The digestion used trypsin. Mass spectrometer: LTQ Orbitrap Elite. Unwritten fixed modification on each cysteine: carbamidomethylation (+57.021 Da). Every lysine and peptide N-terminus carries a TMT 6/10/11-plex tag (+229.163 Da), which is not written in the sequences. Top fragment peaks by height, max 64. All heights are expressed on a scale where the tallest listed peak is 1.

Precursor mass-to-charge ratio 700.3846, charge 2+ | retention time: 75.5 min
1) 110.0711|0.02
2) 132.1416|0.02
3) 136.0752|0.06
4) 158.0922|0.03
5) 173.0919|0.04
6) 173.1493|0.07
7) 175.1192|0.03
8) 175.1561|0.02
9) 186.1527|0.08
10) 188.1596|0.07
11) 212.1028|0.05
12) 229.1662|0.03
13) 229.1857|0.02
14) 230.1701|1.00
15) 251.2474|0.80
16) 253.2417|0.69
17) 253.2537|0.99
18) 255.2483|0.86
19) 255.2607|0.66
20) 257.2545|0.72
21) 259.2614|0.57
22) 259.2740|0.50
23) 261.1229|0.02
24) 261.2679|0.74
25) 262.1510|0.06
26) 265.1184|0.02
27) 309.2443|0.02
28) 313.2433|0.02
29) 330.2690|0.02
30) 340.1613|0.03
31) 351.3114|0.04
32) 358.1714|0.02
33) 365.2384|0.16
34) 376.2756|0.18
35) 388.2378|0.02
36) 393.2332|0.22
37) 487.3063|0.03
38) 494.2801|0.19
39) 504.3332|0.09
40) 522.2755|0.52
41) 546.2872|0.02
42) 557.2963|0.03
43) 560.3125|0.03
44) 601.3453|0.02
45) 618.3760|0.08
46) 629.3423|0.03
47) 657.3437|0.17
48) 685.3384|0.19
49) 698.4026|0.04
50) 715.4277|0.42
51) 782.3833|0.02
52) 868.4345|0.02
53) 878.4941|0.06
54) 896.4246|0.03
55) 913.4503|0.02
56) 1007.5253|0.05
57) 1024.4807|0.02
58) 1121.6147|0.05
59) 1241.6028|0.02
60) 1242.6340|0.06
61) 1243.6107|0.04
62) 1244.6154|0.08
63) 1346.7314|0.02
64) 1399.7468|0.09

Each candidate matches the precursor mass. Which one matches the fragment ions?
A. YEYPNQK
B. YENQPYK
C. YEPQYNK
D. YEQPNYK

A (YEYPNQK). b and y ions that find a matching peak: 12 for A, 6 for B, 6 for C and 6 for D.

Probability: 99%
Annotation: intact tag (230.1701), b2+ (522.2755), y4+ (715.4277), b1+ (393.2332), a2+ (494.2801), b3+ (685.3384), y1+ (376.2756), a3+ (657.3437), a1+ (365.2384), y2+ (504.3332), y3+ (618.3760), y5+ (878.4941), immonium Y (136.0752), y6+ (1007.5253), y4-NH3+ (698.4026), b5+ (896.4246), int PNQ (340.1613), y2-NH3+ (487.3063), b4+ (782.3833), y3-NH3+ (601.3453), b6+ (1024.4807), a5+ (868.4345)